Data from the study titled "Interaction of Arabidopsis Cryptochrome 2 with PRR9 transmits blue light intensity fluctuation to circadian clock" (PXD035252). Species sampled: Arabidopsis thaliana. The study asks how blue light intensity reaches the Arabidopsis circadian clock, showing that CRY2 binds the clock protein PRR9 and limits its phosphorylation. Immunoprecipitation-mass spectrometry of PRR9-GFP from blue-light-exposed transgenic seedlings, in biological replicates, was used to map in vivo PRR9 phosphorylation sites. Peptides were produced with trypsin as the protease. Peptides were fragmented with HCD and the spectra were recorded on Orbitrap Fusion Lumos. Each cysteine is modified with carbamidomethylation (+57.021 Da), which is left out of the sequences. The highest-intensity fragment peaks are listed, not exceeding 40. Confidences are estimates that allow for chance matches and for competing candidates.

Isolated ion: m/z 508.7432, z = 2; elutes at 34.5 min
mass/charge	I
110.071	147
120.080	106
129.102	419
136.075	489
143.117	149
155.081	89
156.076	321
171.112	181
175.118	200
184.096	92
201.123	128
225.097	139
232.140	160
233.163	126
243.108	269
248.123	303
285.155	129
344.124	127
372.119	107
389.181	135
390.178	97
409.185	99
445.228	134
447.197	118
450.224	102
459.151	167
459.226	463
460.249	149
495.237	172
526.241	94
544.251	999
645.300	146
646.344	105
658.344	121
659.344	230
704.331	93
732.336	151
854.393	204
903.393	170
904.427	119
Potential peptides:
1) LGNSTPGFSH (99%)
Modified residues: none
Theoretical neutral mass: 1015.4723 Da
Explained intensity: 44%
Cleavages seen: 9 of 9
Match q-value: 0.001
Precursor neutral mass: 1015.472 Da
Peaks accounted for: 156.08 is y1; 243.11 is y2; 390.18 is y3; 447.20 is y4; 544.25 is y5; 645.30 is y6; 732.34 is y7; 903.39 is y9; 171.11 is b2; 285.16 is b3; 225.10 is y2-H2O; 526.24 is y5-H2O; 143.12 is a2; 155.08 is int. PG; 389.18 is int. PGFS; 110.07 is Imm-H; 120.08 is Imm-F